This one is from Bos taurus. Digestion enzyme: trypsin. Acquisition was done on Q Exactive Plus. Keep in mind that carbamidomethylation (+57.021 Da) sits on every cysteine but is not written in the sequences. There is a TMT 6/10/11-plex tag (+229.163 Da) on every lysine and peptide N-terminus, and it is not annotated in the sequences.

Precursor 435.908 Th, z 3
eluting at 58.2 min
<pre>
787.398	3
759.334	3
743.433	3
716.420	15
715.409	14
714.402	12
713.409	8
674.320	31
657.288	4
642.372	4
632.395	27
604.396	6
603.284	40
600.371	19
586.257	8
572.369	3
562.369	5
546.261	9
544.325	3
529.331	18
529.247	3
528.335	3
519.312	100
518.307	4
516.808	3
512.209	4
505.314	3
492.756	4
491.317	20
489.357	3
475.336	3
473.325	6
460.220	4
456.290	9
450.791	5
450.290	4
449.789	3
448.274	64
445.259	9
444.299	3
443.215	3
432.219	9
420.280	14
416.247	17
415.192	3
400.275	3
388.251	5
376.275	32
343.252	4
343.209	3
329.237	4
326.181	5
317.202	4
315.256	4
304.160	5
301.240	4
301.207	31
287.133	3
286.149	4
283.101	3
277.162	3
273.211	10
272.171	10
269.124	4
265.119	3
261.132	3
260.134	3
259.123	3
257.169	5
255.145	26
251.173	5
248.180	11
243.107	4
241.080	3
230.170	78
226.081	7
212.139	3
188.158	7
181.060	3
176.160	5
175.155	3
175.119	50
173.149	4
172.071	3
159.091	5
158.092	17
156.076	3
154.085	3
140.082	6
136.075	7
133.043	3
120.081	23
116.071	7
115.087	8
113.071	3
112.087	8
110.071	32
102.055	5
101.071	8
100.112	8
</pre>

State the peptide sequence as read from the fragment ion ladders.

In neutral form, the 3+ precursor at m/z 435.908 has a mass of 1304.702 Da.

From the C-terminus, the y series, with water plus one proton (19.018) as its origin:
y1 175.119: +156.101 = R
y2 304.160: +129.041 = E
y3 432.219: +128.059 = Q
y4 546.261: +114.042 = N
y5 603.284: +57.023 = G
y6 674.320: +71.036 = A
y7 787.398: +113.078 = L/I
The whole peptide (MH+) lies 518.31 above the last y ion, matching residues left unassigned

Series: b; read from: N-terminus; start: a proton (1.007):
b1 301.207: +300.200 = A with the terminal +229.16
b2 448.274: +147.067 = F
b3 519.312: +71.038 = A
b4 632.395: +113.083 = L/I

Match = AFALAGNQER, mass (calc.) = 1304.704 Da. The ladders do not distinguish L from I.

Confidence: very high, 99%
Labelled peaks:
- b3+, 519.312
- cleaved tag, 230.170
- b2+, 448.274
- y1+, 175.119
- y5+, 603.284
- b1+, 301.207
- y6+, 674.320
- b4+, 632.395
- imm(F), 120.081
- a3+, 491.317
- y1-NH3+, 158.092
- a2+, 420.280
- a1+, 273.211
- y3+, 432.219
- y4+, 546.261
- y5-NH3+, 586.257
- imm(Q), 101.071
- imm(R-NH3), 112.087
- a4+, 604.396
- imm(E), 102.055
- y2+, 304.160
- internal NQ, 243.107
- y6-NH3+, 657.288
- y2-H2O+, 286.149
- y3-NH3+, 415.192
- y4-NH3++, 265.119
- y7+, 787.398
- y2-NH3+, 287.133
- internal GN, 172.071